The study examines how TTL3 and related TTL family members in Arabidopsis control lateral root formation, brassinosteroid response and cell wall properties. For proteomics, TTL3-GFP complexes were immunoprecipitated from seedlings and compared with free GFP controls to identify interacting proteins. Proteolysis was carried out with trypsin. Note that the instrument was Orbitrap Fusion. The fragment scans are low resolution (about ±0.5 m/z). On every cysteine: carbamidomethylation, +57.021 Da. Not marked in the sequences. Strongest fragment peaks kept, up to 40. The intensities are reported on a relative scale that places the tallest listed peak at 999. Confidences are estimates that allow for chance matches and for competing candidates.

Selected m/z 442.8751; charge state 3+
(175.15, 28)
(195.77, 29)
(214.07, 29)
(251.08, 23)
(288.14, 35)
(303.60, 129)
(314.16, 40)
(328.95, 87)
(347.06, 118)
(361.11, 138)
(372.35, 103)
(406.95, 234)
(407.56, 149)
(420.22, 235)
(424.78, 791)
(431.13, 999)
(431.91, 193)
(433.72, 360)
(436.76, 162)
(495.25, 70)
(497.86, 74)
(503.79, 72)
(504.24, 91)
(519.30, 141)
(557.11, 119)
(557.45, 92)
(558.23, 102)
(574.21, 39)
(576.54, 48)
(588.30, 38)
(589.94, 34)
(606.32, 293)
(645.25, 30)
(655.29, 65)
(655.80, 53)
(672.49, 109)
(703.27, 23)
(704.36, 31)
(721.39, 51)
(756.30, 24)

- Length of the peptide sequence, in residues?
  The peptide is 11 residues long.

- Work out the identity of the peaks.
  - y7-H2O²⁺, 433.72
- y5, 606.32
- y4, 519.30
- b6²⁺, 361.11
- y5²⁺, 303.60
- y3-H2O, 372.35
- b6, 721.39
- b5, 574.21
- y5-H2O, 588.30
- b6-NH3, 704.36
- y3²⁺, 195.77
- y1, 175.15

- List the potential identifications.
  QKADMFSESQR
Assignment confidence: 0.99
Next best: -

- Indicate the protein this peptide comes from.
  Probable ATP synthase 24 kDa subunit, mitochondrial (At2g21870, Q9SJ12), residues 92 to 102 (shared; other genes: 3).

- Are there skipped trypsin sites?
  Uncut after K2; total 1.

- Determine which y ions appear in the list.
  y1, y3, y4 and y5.

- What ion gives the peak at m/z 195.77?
  m/z 195.77 is identified as y3²⁺, representing the last 3 residues (SQR), charge 2+.